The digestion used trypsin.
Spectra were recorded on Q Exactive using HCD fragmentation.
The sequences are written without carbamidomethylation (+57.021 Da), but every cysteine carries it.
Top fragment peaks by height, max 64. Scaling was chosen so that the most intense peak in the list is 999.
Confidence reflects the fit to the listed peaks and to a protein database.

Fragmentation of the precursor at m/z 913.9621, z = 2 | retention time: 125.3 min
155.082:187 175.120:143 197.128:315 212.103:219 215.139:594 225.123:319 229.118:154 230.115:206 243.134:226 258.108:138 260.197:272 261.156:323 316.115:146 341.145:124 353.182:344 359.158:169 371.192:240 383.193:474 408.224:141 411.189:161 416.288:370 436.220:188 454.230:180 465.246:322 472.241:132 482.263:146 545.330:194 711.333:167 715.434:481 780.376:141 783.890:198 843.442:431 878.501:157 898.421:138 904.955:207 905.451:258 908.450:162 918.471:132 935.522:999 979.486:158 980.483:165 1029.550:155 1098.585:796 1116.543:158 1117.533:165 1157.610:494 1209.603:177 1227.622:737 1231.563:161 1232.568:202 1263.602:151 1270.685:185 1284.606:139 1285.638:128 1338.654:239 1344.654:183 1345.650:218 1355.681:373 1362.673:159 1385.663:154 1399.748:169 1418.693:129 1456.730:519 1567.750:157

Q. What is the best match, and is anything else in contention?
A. EIQTQEYGYGLEGVLK - high

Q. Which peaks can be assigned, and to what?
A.
m/z 260.197: y2
m/z 416.288: y4
m/z 545.330: y5
m/z 715.434: y7
m/z 878.501: y8
m/z 935.522: y9
m/z 1098.585: y10
m/z 1227.622: y11
m/z 1355.681: y12
m/z 1456.730: y13
m/z 243.134: b2
m/z 371.192: b3
m/z 472.241: b4
m/z 1209.603: y11-H2O
m/z 1338.654: y12-NH3
m/z 783.890: y14-H2O++
m/z 225.123: b2-H2O
m/z 353.182: b3-H2O
m/z 454.230: b4-H2O
m/z 711.333: b6-H2O
m/z 215.139: a2
m/z 904.955: parent-H2O++
m/z 905.451: parent-NH3++
m/z 212.103: internal-QT-H2O
m/z 230.115: internal-QT
m/z 258.108: internal-QE
m/z 341.145: internal-TQE-H2O
m/z 359.158: internal-TQE

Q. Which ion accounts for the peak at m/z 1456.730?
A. For m/z 1456.730, the assignment is y13: the last 13 residues (TQEYGYGLEGVLK), charge 1+.

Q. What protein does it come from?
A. Glycogen synthase (glgA, O66935), residues 214 to 229.